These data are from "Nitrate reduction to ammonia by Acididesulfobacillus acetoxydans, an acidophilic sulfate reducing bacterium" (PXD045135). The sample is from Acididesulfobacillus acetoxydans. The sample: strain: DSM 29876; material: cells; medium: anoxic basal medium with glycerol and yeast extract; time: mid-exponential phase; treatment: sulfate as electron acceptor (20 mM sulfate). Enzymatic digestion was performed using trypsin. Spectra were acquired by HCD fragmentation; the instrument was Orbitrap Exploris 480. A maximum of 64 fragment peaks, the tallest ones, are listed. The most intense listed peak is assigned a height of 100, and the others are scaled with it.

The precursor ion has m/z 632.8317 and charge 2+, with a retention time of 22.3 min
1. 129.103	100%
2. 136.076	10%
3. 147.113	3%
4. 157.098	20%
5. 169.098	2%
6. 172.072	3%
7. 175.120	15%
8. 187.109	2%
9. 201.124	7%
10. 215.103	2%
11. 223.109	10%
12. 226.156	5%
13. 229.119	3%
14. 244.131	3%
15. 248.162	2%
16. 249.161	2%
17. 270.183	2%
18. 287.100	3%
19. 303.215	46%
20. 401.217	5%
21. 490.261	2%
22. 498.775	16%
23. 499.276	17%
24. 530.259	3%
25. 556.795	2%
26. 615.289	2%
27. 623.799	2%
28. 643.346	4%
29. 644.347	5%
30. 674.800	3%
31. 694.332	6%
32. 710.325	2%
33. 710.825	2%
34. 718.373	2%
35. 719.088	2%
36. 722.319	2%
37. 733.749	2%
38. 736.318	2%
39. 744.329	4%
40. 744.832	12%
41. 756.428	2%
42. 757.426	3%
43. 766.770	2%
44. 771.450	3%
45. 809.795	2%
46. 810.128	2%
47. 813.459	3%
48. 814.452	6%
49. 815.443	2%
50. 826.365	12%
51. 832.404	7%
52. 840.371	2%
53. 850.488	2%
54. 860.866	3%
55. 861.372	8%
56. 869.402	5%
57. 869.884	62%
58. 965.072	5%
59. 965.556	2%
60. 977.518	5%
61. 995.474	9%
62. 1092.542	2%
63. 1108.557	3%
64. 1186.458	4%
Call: GVIYNEDDLVK
Match probability: 0.99
Modified residues: none
Mass error: +11.2 ppm
Explained intensity: 32%
Backbone bonds with an ion: 5 of 10
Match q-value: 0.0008
Source protein: BREX system P-loop protein BrxC (DEACI_0022, A0A8S0WR72)
Protein's organism: Acididesulfobacillus acetoxydans
Order taken from the database: G1-V2, E6-V10
Ion assignments: 129.10 [a2], 136.08 [immonium Y], 147.11 [y1], 157.10 [b2], 270.18 [b3], 530.26 [b5-NH3], 718.37 [y6], 832.40 [y7], 995.47 [y8], 1108.56 [y9]
Probably co-isolated: NGDYGLLEPER [z=2] - 172.07 [b2], 175.12 [y1], 287.10 [b3], 401.22 [y3], 643.35 [y5], 756.43 [y6]